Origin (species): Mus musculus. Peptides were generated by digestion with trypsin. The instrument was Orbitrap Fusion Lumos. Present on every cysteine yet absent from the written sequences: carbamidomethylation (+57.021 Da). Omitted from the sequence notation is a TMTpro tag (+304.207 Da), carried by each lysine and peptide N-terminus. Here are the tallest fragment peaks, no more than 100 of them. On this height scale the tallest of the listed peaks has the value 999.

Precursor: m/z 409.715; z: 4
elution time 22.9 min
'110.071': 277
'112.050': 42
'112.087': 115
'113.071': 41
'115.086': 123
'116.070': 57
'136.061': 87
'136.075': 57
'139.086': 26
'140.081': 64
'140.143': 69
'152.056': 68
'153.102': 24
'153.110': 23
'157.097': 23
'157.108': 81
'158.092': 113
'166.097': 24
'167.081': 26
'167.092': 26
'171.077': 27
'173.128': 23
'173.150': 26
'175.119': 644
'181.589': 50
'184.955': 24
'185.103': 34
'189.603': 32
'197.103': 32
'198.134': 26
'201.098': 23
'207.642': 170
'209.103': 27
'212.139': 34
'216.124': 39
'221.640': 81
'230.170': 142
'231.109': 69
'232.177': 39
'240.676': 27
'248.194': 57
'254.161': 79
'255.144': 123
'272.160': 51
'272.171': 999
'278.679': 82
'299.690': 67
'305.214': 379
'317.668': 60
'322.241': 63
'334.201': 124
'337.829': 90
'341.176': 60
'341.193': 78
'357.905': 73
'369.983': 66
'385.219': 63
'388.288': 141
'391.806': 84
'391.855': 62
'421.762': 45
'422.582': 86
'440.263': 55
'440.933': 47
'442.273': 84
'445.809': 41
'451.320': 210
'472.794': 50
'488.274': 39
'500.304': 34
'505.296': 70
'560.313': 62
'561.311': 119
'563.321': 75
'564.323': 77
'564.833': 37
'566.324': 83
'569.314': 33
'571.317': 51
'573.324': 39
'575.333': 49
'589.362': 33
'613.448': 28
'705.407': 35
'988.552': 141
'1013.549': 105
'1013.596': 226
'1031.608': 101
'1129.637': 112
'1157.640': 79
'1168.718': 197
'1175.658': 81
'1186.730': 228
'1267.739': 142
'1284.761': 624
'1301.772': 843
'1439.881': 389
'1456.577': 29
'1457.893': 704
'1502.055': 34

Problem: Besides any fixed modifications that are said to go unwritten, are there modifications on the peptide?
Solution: Yes. Reportable: phosphorylation on S3 and phosphorylation on S5.

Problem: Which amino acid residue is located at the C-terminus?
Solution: R, that is, arginine.

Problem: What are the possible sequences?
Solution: HRS(+79.97)KS(+79.97)PR - high, 99%

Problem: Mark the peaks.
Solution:
imm(H) 110.071
imm(R-NH3) 112.087
y1-H2O 157.108
y1-NH3 158.092
y1 175.119
b1^2 221.640
y2-H2O 254.161
y2-NH3 255.144
y2 272.171
b2^2 299.690
intact tag 305.214
b3-H3PO4^2 334.201
y3-H3PO4 341.193
p-H3PO4^4 385.219
b1 442.273

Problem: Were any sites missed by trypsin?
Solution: It contains 2, located after R2 and K4.

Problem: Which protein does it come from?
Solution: Pre-mRNA-splicing factor 38A (Prpf38a, Q4FK66), residues 258 to 264.